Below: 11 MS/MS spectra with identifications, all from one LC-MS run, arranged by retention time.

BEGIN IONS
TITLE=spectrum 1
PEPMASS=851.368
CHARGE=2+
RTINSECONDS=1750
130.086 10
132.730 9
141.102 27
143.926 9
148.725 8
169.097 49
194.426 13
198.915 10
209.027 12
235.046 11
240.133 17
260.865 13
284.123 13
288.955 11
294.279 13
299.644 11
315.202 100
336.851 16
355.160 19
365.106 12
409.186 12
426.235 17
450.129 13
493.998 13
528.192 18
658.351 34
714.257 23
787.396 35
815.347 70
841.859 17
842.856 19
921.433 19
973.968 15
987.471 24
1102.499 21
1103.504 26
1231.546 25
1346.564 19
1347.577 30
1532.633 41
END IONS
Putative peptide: APADDEDAEESQQPAK selected as M+1
Match probability: 99%
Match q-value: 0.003
Peak assignments: 130.086 is y1-17 | 141.102 is a2 | 169.097 is b2 | 240.133 is b3 | 284.123 is int PAD | 315.202 is y3 | 355.160 is b4 | 426.235 is y4-17 | 528.192 is int PADDE | 658.351 is y6 | 714.257 is b7 | 787.396 is y7 | 815.347 is y15^2 | 841.859 is p-18^2 | 987.471 is y9 | 1102.499 is y10 | 1103.504 is y10 iso1 | 1231.546 is y11 | 1346.564 is y12 | 1347.577 is y12 iso1 | 1532.633 is y14

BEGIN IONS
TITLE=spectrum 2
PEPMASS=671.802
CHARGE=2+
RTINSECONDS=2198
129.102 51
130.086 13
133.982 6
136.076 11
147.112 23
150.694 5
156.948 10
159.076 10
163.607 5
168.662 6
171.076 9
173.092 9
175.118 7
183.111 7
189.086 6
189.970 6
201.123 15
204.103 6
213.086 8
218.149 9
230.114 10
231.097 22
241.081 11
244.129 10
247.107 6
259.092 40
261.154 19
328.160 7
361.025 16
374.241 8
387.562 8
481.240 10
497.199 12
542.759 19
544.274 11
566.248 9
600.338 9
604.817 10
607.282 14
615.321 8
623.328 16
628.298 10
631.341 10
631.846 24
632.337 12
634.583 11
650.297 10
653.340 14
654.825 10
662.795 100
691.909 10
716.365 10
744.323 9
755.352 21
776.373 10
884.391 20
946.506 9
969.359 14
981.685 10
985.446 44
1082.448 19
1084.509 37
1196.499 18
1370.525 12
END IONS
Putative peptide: EEVTETEELNK and a sodium ion in place of a proton (+21.982 Da), position not fixed by the fragments
Match probability: 90%
Peak assignments: 129.102 is y1-18 | 130.086 is y1-17 | 147.112 is y1 | 183.111 is int VT-18 | 201.123 is int VT | 231.097 is a2 | 241.081 is b2-18 | 244.129 is y2-17 | 259.092 is b2 | 261.154 is y2 | 374.241 is y3 | 542.759 is y9^2 | 607.282 is y10^2 | 662.795 is p-18^2 | 755.352 is y6 | 884.391 is y7 | 969.359 is b8 | 985.446 is y8 | 1082.448 is b9 | 1084.509 is y9 | 1196.499 is b10

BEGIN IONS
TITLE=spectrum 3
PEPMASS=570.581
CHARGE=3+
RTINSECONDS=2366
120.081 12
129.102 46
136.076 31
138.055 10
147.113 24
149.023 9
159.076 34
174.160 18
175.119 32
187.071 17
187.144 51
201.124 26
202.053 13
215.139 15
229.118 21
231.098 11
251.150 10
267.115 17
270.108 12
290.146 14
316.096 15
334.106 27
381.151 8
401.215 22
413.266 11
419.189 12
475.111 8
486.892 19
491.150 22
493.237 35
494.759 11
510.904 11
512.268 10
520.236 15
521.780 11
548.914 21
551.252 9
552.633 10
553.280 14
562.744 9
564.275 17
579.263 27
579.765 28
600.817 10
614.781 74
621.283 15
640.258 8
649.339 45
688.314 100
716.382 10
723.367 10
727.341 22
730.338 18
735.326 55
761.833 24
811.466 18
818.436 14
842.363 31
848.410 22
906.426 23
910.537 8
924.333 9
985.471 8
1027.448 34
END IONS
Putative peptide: DAM[+15.9949]FAGDHINTTEDR selected as M+1
Match probability: 99%
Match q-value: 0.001
Peak assignments: 120.081 is imm. F | 159.076 is a2 | 175.119 is y1 | 187.071 is b2 | 270.108 is b3-64 | 290.146 is y2 | 316.096 is b3-18 | 334.106 is b3 | 381.151 is int AGDH | 419.189 is y3 | 493.237 is y8^2 | 520.236 is y4 | 548.914 is p-64^3 | 579.263 is y10^2 | 579.765 is y10^2 iso1 | 614.781 is y11^2 | 621.283 is y5 | 688.314 is y12^2 | 735.326 is y6 | 761.833 is y13^2 | 848.410 is y7 | 985.471 is y8

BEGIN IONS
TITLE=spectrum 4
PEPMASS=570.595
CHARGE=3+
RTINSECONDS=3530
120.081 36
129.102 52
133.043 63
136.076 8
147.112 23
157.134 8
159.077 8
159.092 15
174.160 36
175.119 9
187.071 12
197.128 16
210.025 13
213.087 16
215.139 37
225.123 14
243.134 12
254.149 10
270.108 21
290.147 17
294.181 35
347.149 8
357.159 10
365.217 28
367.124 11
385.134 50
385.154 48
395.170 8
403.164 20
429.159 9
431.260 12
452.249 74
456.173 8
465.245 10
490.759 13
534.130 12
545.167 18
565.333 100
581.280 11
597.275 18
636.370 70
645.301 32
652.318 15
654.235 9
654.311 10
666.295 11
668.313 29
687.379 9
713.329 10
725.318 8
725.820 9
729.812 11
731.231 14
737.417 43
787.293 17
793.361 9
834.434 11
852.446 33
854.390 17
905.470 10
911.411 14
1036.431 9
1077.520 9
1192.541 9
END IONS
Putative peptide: EIC[+57.0215]PN[+0.9840]GDADTAISAFK
Match probability: 90%
Peak assignments: 120.081 is imm. F | 129.102 is y1-18 | 133.043 is imm. C(cam) | 147.112 is y1 | 159.077 is int SA | 187.071 is int DA | 213.087 is int PN[+0.9840] | 215.139 is a2 | 225.123 is b2-18 | 243.134 is b2 | 270.108 is int PN[+0.9840]G | 294.181 is y2 | 365.217 is y3 | 385.134 is int PN[+0.9840]GD | 385.154 is b3-18 | 403.164 is b3 | 452.249 is y4 | 456.173 is int PN[+0.9840]GDA | 565.333 is y5 | 636.370 is y6 | 645.301 is y13-18^2 | 654.311 is y13^2 | 725.318 is y14-18^2 | 725.820 is y14-18^2 iso1 | 737.417 is y7 | 787.293 is b7 | 834.434 is y8-18 | 852.446 is y8 | 905.470 is y9-18 | 1077.520 is y11-18 | 1192.541 is y12-18

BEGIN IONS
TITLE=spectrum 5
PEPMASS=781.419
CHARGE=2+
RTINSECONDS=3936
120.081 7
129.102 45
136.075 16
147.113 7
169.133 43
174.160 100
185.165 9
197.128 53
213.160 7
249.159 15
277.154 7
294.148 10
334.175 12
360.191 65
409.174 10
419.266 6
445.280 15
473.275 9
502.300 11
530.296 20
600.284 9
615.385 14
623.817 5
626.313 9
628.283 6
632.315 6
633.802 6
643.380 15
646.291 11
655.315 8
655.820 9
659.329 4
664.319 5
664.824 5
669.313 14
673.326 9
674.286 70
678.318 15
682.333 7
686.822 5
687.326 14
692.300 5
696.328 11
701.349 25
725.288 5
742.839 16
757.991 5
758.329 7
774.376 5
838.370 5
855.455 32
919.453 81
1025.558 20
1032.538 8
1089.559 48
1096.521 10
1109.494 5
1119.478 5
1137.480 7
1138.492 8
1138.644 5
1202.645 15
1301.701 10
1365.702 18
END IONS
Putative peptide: PVYIGLPSNLVDM[+15.9949]K
Match probability: 99%
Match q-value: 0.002
Peak assignments: 129.102 is y1-18 | 136.075 is imm. Y | 147.113 is y1 | 169.133 is a2 | 197.128 is b2 | 294.148 is y2 | 334.175 is int YIG | 360.191 is b3 | 409.174 is y3 | 445.280 is a4 | 473.275 is b4 | 502.300 is a5 | 530.296 is b5 | 615.385 is a6 | 626.313 is int PSNLVD | 643.380 is b6 | 855.455 is y8-64 | 919.453 is y8 | 1025.558 is y10-64 | 1032.538 is y9 | 1089.559 is y10 | 1138.644 is y11-64 | 1202.645 is y11 | 1301.701 is y12-64 | 1365.702 is y12

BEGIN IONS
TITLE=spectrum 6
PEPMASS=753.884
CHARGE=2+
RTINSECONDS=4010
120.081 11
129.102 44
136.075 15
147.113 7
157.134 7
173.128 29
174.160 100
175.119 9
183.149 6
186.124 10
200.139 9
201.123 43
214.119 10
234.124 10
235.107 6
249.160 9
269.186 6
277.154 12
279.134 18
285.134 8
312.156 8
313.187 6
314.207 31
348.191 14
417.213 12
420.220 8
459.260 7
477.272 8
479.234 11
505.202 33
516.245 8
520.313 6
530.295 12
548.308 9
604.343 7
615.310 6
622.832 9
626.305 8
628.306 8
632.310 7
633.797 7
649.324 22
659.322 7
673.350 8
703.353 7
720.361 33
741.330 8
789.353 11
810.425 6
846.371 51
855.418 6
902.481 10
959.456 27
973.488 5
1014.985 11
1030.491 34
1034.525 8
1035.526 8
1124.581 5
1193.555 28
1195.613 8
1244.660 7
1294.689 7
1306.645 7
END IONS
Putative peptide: SIIYALGGQVHFDS
Match probability: 99%
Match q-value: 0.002
Specificity: one end was not made by the enzyme
Peak assignments: 120.081 is imm. F | 136.075 is imm. Y | 173.128 is a2 | 201.123 is b2 | 314.207 is b3 | 348.191 is int IYA | 459.260 is b4-18 | 477.272 is b4 | 505.202 is y4 | 520.313 is a5 | 530.295 is b5-18 | 548.308 is b5 | 789.353 is y7 | 846.371 is y8 | 959.456 is y9 | 1030.491 is y10 | 1193.555 is y11 | 1306.645 is y12

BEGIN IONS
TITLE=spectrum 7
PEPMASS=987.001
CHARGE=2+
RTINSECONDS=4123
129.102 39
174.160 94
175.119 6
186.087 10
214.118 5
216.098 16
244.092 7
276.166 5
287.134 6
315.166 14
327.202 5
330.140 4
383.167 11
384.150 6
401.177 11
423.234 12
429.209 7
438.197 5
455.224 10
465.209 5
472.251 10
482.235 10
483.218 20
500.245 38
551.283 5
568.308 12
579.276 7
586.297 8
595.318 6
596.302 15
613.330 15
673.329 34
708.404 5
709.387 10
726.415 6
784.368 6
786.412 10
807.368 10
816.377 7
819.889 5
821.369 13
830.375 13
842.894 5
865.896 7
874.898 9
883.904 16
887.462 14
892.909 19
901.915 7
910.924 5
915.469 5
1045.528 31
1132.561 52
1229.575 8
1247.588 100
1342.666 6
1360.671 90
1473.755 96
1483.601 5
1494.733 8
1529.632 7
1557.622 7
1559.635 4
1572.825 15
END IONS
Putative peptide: ANTNVLLDSGTTISYFTR
Match probability: 99%
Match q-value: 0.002
Specificity: one end was not made by the enzyme
Peak assignments: 175.119 is y1 | 186.087 is b2 | 214.118 is int NV | 216.098 is int NT | 276.166 is y2 | 287.134 is b3 | 315.166 is int TNV | 327.202 is int NVL | 330.140 is int NTN | 383.167 is b4-18 | 384.150 is b4-17 | 401.177 is b4 | 423.234 is y3 | 429.209 is int NTNV | 472.251 is a5 | 482.235 is b5-18 | 483.218 is b5-17 | 500.245 is b5 | 586.297 is y4 | 595.318 is b6-18 | 596.302 is b6-17 | 613.330 is b6 | 673.329 is y5 | 708.404 is b7-18 | 709.387 is b7-17 | 726.415 is b7 | 786.412 is y6 | 887.462 is y7 | 1045.528 is y9 | 1132.561 is y10 | 1229.575 is y11-18 | 1247.588 is y11 | 1342.666 is y12-18 | 1360.671 is y12 | 1473.755 is y13 | 1572.825 is y14

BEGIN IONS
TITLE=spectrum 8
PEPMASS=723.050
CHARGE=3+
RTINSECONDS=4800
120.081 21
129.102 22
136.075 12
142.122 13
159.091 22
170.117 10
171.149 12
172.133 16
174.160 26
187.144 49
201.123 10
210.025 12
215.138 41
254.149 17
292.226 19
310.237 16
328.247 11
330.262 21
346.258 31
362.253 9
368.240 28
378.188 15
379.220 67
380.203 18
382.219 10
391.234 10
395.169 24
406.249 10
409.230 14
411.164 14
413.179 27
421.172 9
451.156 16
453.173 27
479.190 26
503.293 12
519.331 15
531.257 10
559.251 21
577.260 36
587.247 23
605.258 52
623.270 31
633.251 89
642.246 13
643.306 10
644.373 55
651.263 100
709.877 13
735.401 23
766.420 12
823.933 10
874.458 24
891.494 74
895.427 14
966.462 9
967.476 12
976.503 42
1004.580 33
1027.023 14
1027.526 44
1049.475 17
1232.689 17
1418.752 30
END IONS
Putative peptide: ITGFTDIGEDILGVTDIMKK selected as M+1
Match probability: 99%
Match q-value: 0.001
Peak assignments: 120.081 is imm. F | 129.102 is y1-18 | 187.144 is a2 | 215.138 is b2 | 254.149 is b3-18 | 406.249 is y3 | 409.230 is y7-17^2 | 421.172 is int GFTD | 519.331 is y4 | 709.877 is y13^2 | 735.401 is y6 | 766.420 is y14^2 | 823.933 is y15^2 | 874.458 is y16^2 | 891.494 is y8 | 976.503 is y18^2 | 1004.580 is y9 | 1027.023 is y19^2 | 1027.526 is y19^2 iso1 | 1049.475 is b10 | 1232.689 is y11 | 1418.752 is y13

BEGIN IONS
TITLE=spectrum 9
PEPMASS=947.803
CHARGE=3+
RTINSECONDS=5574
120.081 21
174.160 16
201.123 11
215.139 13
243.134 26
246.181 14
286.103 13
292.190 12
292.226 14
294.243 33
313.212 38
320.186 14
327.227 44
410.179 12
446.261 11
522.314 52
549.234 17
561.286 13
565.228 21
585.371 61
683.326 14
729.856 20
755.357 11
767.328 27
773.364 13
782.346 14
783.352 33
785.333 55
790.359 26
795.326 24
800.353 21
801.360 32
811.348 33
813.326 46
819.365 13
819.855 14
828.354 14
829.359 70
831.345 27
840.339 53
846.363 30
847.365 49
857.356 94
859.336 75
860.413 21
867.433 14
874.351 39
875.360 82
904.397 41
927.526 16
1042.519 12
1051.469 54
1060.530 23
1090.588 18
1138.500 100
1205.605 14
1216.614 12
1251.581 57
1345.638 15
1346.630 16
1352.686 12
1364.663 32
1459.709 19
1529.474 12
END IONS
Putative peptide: IEFNDLQTVTDSLILSFNNDDAEVK selected as M+1
Match probability: 99%
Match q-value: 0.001
Peak assignments: 120.081 is imm. F | 215.139 is a2 | 243.134 is b2 | 246.181 is y2 | 446.261 is y4 | 561.286 is y5 | 790.359 is y7 | 860.413 is b7 | 904.397 is y8 | 1042.519 is b9-18 | 1051.469 is y9 | 1060.530 is b9 | 1138.500 is y10 | 1251.581 is y11 | 1345.638 is b12-18 | 1346.630 is b12-18 iso1 | 1364.663 is y12

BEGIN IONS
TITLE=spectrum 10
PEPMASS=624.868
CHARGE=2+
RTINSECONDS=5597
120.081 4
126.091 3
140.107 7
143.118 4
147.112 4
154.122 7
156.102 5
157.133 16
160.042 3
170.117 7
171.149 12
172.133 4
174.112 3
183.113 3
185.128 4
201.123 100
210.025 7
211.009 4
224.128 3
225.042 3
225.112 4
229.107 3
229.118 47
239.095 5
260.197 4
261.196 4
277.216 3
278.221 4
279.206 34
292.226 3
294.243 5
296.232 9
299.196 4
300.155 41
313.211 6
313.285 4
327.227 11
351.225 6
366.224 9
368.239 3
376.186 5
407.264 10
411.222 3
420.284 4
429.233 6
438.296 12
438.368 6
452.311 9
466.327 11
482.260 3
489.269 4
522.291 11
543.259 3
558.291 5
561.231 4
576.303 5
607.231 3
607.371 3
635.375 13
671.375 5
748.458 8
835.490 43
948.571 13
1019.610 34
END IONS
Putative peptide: DIALSIIDFLK selected as M+1
Match probability: 99%
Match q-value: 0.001
Peak assignments: 120.081 is imm. F | 147.112 is y1 | 157.133 is int IA-28 | 185.128 is int IA | 201.123 is a2 | 229.118 is b2 | 260.197 is y2 | 300.155 is b3 | 366.224 is y6-17^2 | 376.186 is int IDF | 407.264 is y3 | 429.233 is int SIID | 482.260 is b5-18 | 489.269 is int IIDF | 522.291 is y4 | 635.375 is y5 | 748.458 is y6 | 835.490 is y7 | 948.571 is y8 | 1019.610 is y9

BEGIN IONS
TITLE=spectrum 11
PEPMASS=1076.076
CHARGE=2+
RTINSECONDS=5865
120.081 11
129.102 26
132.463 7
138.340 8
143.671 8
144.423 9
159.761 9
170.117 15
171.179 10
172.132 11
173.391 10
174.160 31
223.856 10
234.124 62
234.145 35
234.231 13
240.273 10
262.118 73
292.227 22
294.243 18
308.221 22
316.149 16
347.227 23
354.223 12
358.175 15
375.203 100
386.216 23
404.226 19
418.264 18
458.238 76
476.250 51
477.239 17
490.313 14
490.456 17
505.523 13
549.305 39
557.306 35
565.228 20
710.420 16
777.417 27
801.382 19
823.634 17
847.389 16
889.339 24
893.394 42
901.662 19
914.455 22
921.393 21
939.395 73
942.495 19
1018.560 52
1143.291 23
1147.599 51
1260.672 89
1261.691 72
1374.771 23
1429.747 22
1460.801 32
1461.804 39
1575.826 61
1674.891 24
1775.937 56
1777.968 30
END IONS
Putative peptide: NFLTVDSILEQIDIMALSK selected as M+1
Match probability: 99%
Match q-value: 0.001
Peak assignments: 120.081 is imm. F | 129.102 is y1-18 | 234.124 is a2 | 234.145 is y2 | 262.118 is b2 | 316.149 is int TVD | 347.227 is y3 | 358.175 is b3-17 | 375.203 is b3 | 418.264 is y4 | 458.238 is b4-18 | 476.250 is b4 | 549.305 is y5 | 557.306 is b5-18 | 777.417 is y7 | 1018.560 is y9 | 1147.599 is y10 | 1260.672 is y11 | 1460.801 is y13 | 1461.804 is y13 iso1 | 1575.826 is y14 | 1674.891 is y15 | 1775.937 is y16

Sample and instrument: This one is from Candida albicans. Biofilm EVs (20 µg protein) lysed in SDS with sonication, TCA precipitated, SP3 bead cleanup, DTT/IAA, Trypsin/Lys-C digestion; nanoLC (PepMap C18) coupled to Q Exactive, data-dependent MS/MS, Mascot search against Swiss-Prot Fungi. Experimental condition: strain: SC5314; material: biofilm-derived extracellular vesicles; medium: RPMI 1640 with HEPES; time: 48 h biofilm growth. Proteins were cut into peptides with trypsin. The spectra were recorded on Q Exactive HF.